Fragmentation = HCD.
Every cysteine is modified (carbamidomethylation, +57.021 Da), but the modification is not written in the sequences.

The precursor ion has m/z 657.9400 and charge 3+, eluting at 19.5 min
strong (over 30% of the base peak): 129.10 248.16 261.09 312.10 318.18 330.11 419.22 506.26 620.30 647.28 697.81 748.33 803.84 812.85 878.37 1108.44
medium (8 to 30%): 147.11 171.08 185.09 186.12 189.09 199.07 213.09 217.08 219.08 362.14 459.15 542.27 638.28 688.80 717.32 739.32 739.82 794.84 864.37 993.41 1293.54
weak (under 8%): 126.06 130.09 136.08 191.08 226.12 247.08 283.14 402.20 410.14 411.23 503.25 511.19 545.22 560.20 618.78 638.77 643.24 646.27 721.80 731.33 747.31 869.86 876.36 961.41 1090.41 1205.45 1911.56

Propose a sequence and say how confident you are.
1) ESMETTGKDEDENSTGNK: 99%

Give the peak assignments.
| m/z | ion |
|---|---|
| 129.10 | y1-18 |
| 130.09 | y1-17 |
| 147.11 | y1 |
| 186.12 | int GK |
| 189.09 | a2 |
| 191.08 | int SM-28 |
| 199.07 | b2-18 |
| 217.08 | b2 |
| 219.08 | int SM |
| 261.09 | int ME |
| 318.18 | y3 |
| 330.11 | b3-18 |
| 362.14 | int MET |
| 402.20 | y4-17 |
| 419.22 | y4 |
| 459.15 | b4-18 |
| 506.26 | y5 |
| 560.20 | b5-18 |
| 618.78 | y11(2+) |
| 620.30 | y6 |
| 638.28 | y12-18(2+) |
| 638.77 | y12-17(2+) |
| 647.28 | y12(2+) |
| 688.80 | y13-18(2+) |
| 697.81 | y13(2+) |
| 731.33 | y7-18 |
| 739.32 | y14-18(2+) |
| 739.82 | y14-17(2+) |
| 748.33 | y14(2+) |
| 803.84 | y15-18(2+) |
| 812.85 | y15(2+) |
| 864.37 | b8 |
| 869.86 | y16-17(2+) |
| 878.37 | y16(2+) |
| 961.41 | b9-18 |
| 993.41 | y9 |
| 1090.41 | y10-18 |
| 1108.44 | b10 |
| 1205.45 | b11-18 |
| 1293.54 | y12 |

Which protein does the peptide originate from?
SWI/SNF complex subunit SMARCC2 (SMARCC2, Q8TAQ2), residues 386 to 403.